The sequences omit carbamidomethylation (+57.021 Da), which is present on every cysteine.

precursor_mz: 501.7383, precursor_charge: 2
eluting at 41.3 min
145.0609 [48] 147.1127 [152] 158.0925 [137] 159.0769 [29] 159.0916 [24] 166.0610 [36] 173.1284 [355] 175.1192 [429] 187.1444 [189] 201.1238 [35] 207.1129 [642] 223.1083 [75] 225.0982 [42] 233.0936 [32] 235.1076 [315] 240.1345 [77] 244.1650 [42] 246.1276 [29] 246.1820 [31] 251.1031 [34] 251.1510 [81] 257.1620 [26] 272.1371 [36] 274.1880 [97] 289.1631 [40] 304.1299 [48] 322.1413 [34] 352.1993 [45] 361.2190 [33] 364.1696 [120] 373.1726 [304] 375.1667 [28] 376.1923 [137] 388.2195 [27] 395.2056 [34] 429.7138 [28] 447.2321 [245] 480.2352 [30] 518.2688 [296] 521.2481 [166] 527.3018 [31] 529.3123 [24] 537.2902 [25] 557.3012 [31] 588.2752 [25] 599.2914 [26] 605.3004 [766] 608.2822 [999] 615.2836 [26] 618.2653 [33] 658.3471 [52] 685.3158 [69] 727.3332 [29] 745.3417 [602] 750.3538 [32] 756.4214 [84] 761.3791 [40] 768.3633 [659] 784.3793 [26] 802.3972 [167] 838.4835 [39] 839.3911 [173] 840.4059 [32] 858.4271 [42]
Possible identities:
1. YAYSAASGGR | 99%
PTMs: none
Chemical formula: C43H63N13O15
Intensity explained: 47%
Bonds covered: 7 of 9
Source protein: Integrin alpha-2 (ITGA2, P17301)
Observed mass: 1001.462 Da
Stretches of unproven order: Y1-A2
Fragment ions: 175.1192: y1; 289.1631: y3; 376.1923: y4; 447.2321: y5; 518.2688: y6; 605.3004: y7; 768.3633: y8; 235.1076: b2; 158.0925: y1-17; 272.1371: y3-17; 588.2752: y7-17; 750.3538: y8-18; 207.1129: a2; 145.0609: int. SG; 159.0769: int. SA; 223.1083: int. YS-28; 233.0936: int. YS-18; 251.1031: int. YS; 304.1299: int. AYS-18; 322.1413: int. AYS

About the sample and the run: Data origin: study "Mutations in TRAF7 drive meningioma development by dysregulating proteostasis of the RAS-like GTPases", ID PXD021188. The sample material stems from Homo sapiens. Proteolysis was carried out with trypsin. The mass spectrometer used for acquisition was Q Exactive HF.